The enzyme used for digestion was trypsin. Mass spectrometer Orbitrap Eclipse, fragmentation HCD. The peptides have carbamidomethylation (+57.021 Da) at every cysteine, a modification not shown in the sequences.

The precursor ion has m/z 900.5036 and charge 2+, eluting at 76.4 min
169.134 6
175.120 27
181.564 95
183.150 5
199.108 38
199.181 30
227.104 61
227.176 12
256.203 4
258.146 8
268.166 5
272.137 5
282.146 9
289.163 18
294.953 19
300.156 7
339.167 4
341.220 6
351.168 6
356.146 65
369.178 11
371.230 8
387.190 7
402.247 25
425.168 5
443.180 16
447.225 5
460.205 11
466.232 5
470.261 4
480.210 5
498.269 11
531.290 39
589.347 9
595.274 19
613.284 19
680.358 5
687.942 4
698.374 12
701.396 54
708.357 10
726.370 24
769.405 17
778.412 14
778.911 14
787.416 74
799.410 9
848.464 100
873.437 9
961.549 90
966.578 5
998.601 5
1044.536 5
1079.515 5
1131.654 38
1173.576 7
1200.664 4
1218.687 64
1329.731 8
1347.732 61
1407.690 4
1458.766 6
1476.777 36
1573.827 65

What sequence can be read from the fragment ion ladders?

Precursor m/z 900.5036, charge 2+, neutral mass 1798.993 Da.

Beginning at water plus a proton (19.018), read the y ions from the C-terminus:
y1 175.120: +156.102 = R
y2 289.163: +114.043 = N
y3 402.247: +113.084 = L/I
y4 531.290: +129.043 = E
y(n) 701.396: +170.106 = a gap, perhaps A + V, or G + L/I
y(n) 848.464: +147.068 = F
y(n) 961.549: +113.085 = L/I
y(n) 1131.654: +170.105 = a gap, perhaps A + V, or G + L/I
y(n) 1218.687: +87.033 = S
y(n) 1347.732: +129.045 = E
y(n) 1476.777: +129.045 = E
y(n) 1573.827: +97.050 = P
Interval from the last y ion to the full peptide (MH+): 226.17 = perhaps L/I + L/I

So far the sequence reads [gap 226.17]PEES[gap 170.105]LF[gap 170.106]ELNR, with masses in place of the unread parts. L is written for L/I.

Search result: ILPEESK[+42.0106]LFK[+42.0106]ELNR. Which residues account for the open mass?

226.17 Da is IL, whose residues add up to 226.168.
170.105 Da is K[+42.0106], whose residues add up to 170.106.
170.106 Da is K[+42.0106], whose residues add up to 170.106.
Whole peptide: calculated 1798.983 Da, measured 1798.993.

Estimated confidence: probable, 90%
What each peak is:
  175.120 y(1)
  199.108 internal PE-CO
  199.181 a(2)
  227.104 internal PE
  227.176 b(2)
  258.146 internal SK[+42.0106]
  272.137 y(2)-NH3
  282.146 internal K[+42.0106]E-H2O
  289.163 y(2)
  300.156 internal K[+42.0106]E
  356.146 internal PEE
  369.178 internal ESK[+42.0106]-H2O
  371.230 internal SK[+42.0106]L
  387.190 internal ESK[+42.0106]
  402.247 y(3)
  443.180 internal PEES
  447.225 internal FK[+42.0106]E
  531.290 y(4)
  613.284 internal PEESK[+42.0106]
  701.396 y(5)
  726.370 internal PEESK[+42.0106]L
  778.412 y(12)-H2O^2
  778.911 y(12)-NH3^2
  787.416 y(12)^2
  848.464 y(6)
  961.549 y(7)
  1131.654 y(8)
  1218.687 y(9)
  1329.731 y(10)-H2O
  1347.732 y(10)
  1458.766 y(11)-H2O
  1476.777 y(11)
  1573.827 y(12)